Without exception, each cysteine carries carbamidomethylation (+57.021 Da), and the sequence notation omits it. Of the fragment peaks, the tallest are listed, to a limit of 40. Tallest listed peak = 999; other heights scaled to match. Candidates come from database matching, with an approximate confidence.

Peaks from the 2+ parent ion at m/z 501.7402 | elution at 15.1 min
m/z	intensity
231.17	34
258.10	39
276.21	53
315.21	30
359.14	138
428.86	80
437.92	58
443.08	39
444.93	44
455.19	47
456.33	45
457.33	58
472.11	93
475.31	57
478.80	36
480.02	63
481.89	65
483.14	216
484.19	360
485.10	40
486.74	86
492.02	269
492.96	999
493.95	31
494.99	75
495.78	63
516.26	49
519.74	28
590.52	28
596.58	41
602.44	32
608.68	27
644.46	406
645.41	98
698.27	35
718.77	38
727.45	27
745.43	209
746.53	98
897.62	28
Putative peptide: AGETPEAAEK, 0.99
Theoretical neutral mass: 1001.4666 Da | Precursor error: -0.7 ppm | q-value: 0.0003 | Residues whose order the peaks leave open: A1-G2, P5-A8, E9-K10
Identified fragments:
m/z 492.96: prec-H2O++
m/z 644.46: y6
m/z 745.43: y7
m/z 359.14: b4
m/z 746.53: y7 isotope
m/z 645.41: y6 isotope
m/z 428.86: y8-H2O++
m/z 437.92: y8++
m/z 276.21: y2

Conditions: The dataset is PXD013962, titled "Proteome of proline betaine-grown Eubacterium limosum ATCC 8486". The sample was taken from Eubacterium limosum. The sample: strain: ATCC 8486; material: cells; medium: defined medium with 50 mM proline betaine; treatment: growth substrate proline betaine. Protein cleavage by trypsin. Instrument for these spectra: Orbitrap Fusion. Fragment m/z values are accurate only to about 0.5.